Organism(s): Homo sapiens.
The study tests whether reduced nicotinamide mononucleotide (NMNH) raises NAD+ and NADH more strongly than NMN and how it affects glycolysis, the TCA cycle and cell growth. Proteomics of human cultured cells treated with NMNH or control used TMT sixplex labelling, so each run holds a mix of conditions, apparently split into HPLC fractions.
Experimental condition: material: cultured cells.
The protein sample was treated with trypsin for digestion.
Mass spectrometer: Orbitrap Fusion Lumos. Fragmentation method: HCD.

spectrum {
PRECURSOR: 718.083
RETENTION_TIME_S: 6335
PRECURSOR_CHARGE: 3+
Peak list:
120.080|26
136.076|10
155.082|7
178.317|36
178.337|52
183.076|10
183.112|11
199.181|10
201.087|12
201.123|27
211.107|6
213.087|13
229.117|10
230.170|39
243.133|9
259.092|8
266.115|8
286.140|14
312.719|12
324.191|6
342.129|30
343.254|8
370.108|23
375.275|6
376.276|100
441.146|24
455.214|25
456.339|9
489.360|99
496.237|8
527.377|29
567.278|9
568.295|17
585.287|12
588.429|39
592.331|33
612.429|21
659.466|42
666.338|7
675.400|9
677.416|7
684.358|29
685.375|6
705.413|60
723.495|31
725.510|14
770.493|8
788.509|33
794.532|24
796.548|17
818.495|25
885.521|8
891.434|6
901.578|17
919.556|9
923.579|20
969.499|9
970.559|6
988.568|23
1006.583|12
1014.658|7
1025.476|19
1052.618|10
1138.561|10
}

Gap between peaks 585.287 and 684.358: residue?
The two peaks differ by 99.071; this matches valine (V), residue mass 99.068.

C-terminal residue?
Lysine, K.

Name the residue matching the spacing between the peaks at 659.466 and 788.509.
The interval measures 129.043 and matches glutamate (E), residue mass 129.043.

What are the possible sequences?
- EVLGDAVPDEILIEAVLK(+229.16) | almost certain, 99%

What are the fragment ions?
376.276,y1
489.360,y2
588.429,y3
659.466,y4
788.509,y5
229.117,b2
585.287,b6
684.358,b7
1025.476,b10
1138.561,b11
770.493,y5-H2O
677.416,y10-H2O(2+)
211.107,b2-H2O
324.191,b3-H2O
496.237,b5-H2O
567.278,b6-H2O
666.338,b7-H2O
201.123,a2
286.140,internal LGD
342.129,internal PDE
455.214,internal PDEI
568.295,internal PDEIL
230.170,tag ion

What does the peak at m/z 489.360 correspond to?
The signal at m/z 489.360 corresponds to y2, namely the last 2 residues (LK), charge 1+.